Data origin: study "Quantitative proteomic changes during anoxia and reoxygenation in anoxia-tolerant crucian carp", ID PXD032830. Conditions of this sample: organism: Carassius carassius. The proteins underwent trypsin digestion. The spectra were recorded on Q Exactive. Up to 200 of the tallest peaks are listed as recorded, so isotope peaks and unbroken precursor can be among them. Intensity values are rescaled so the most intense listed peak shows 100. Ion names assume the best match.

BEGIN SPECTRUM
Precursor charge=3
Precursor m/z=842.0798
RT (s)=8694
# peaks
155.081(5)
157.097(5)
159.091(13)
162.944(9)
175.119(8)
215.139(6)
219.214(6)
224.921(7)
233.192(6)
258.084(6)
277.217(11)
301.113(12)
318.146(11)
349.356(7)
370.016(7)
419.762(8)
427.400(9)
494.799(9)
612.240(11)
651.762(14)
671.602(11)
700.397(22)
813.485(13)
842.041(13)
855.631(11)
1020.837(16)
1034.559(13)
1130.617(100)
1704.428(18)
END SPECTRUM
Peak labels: 1130.617 -> y10; 700.397 -> y6; 813.485 -> y7; 159.091 -> immonium W; 301.113 -> b3; 318.146 -> internal-PGY; 175.119 -> y1; 155.081 -> internal-PG
ID: QGDQQAWFGFAGTPGYLSPEVLR
Conf.: 0.60
Precursor neutral mass: 2523.218 Da